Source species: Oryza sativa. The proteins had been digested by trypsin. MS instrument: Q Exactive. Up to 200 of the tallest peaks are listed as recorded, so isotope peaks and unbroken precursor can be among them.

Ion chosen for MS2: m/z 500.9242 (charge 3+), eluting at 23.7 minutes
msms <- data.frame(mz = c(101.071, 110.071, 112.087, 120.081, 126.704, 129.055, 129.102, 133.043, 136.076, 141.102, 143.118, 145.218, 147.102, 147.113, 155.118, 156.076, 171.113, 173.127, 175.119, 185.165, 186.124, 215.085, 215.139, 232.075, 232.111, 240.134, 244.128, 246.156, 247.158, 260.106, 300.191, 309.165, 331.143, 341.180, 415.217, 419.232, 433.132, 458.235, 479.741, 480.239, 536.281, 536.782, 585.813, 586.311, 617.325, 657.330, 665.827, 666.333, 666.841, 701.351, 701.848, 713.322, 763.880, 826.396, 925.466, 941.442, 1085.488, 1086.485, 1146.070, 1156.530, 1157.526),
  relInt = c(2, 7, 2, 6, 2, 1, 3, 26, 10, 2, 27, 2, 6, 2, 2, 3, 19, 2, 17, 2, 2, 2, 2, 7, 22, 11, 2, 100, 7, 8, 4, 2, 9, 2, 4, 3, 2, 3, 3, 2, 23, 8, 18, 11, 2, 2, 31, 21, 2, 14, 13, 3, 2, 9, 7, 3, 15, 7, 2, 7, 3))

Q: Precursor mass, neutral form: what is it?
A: 1499.751 Da, found by subtracting 1.00728 from the m/z and multiplying the difference by 3.

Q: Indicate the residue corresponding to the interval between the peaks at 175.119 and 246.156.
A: The spacing comes out at 71.037. That corresponds to alanine (A), residue mass 71.037.

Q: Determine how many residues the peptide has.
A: Peptide length = 13 residues.

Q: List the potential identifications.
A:
  VAC(cam)VLETNRPDAR (secure)

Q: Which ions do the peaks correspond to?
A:
112.087 → imm R-NH3
133.043 → imm C(cam)
143.118 → a2
171.113 → b2
175.119 → y1
232.075 → int AC(cam)
232.111 → int C(cam)V-CO
246.156 → y2
247.158 → y2+i
260.106 → int C(cam)V
331.143 → b3
415.217 → y7^2
458.235 → y4
479.741 → y8^2
480.239 → y8^2+i
536.281 → y9^2
536.782 → y9^2+i
585.813 → y10^2
586.311 → y10^2+i
665.827 → y11^2
666.333 → y11^2+i
666.841 → y11^2+2i
701.351 → y12^2
701.848 → y12^2+i
941.442 → y8-NH3

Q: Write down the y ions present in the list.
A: y1, y2, y4, y7, y8, y9, y10, y11 and y12.

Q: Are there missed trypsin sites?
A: No, none.

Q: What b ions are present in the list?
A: b2 and b3.